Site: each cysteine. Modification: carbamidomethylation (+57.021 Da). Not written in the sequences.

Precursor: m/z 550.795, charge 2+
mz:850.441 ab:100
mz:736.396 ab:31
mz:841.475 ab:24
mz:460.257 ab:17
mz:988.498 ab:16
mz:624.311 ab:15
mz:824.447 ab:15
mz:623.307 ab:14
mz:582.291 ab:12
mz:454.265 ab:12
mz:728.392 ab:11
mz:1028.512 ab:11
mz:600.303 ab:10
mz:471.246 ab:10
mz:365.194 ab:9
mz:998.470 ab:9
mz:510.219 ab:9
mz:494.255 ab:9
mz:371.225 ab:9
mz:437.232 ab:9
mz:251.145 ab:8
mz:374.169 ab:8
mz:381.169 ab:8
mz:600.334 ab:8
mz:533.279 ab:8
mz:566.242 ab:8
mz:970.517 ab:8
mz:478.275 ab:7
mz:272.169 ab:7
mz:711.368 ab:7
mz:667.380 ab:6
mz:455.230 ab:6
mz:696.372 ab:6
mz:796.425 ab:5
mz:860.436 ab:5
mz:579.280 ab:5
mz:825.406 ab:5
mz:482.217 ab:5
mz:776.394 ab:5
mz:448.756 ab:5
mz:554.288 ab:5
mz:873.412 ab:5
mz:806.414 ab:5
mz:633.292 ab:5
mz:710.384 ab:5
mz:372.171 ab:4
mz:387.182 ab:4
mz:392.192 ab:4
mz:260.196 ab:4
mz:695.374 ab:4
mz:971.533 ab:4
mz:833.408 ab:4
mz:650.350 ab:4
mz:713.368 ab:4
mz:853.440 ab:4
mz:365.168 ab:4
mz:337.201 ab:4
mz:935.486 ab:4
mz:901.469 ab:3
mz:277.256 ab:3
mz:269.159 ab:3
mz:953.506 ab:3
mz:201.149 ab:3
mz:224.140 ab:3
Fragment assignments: 272.169 -> y(2) +PR | 460.257 -> y(4) +ST | 623.307 -> y(5) +Y | 736.396 -> y(6) +L | 850.441 -> y(7) +N | 494.255 -> y(8)++ +H | 365.194 -> b(3) +LHN | 478.275 -> b(4) +L | 833.408 -> y(7)-NH3 | 624.311 -> b(5)-NH3 | 455.230 -> b(8)-NH3++ | 337.201 -> a(3)
Best candidate: LHNLYSTPR
Posterior probability: 99%
PTMs: none
Theoretical neutral mass: 1099.5774 Da
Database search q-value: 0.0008
Protein: Protein chibby homolog 2 (Cby2, Q32MG2)
Protein's organism: Mus musculus
Order taken from the database: S6-T7, P8-R9

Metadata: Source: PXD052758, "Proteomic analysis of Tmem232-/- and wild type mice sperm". In terms of species, the sample is from Mus musculus. Proteins were proteolysed with trypsin. Tandem mass spectra were obtained on timsTOF Pro. The peak lists were processed by MaxQuant, which moves fragments of known charge to their 1+ m/z.